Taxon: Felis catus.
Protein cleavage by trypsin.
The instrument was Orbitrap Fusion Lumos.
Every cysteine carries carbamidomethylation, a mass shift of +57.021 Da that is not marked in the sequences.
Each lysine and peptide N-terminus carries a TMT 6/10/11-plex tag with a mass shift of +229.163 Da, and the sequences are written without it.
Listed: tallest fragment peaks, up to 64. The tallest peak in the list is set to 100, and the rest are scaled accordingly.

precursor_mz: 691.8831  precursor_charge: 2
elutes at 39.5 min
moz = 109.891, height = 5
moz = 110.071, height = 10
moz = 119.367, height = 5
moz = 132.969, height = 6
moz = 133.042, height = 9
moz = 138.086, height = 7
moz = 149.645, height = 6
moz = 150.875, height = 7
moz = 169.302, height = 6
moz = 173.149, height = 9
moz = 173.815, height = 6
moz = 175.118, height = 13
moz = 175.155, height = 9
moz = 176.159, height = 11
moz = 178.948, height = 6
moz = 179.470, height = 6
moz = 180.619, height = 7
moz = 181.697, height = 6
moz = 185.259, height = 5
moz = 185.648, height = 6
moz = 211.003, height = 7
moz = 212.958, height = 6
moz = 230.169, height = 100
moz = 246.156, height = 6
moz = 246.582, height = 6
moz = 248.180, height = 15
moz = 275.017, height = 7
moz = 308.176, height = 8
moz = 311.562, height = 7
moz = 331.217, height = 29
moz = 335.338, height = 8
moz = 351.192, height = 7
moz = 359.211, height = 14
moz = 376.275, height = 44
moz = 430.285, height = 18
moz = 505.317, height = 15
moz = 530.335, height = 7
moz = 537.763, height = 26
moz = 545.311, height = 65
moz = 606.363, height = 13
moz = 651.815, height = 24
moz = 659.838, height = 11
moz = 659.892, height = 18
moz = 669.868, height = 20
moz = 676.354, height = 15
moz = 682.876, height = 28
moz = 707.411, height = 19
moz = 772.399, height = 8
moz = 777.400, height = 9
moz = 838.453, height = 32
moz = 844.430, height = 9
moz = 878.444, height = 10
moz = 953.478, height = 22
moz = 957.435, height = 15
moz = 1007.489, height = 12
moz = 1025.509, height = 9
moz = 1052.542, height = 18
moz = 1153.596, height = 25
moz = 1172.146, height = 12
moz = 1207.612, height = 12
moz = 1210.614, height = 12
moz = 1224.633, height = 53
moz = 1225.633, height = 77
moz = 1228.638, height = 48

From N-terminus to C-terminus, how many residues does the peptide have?
Number of residues: 8.

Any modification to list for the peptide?
No modifications to list.

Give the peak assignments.
y1 +K (376.275), y2 +E (505.317), y3 +T (606.363), y4 +T (707.411), y5 +M (838.453), y6 +D (953.478), y7 +V (1052.542), b1 +T (331.217), b2 +V (430.285), b3 +D (545.311), b4 +M (676.354), b5 +T (777.400), b6 +T (878.444), b7 +E (1007.489), prec-H2O(2+) (682.876), whole tag (230.169)

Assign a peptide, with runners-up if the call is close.
TVDMTTEK
P(correct): 0.99

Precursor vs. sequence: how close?
The mass error is -0.9 ppm, as the calculated m/z is 691.8837.

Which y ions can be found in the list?
y1, y2, y3, y4, y5, y6 and y7.

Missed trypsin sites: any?
None were missed.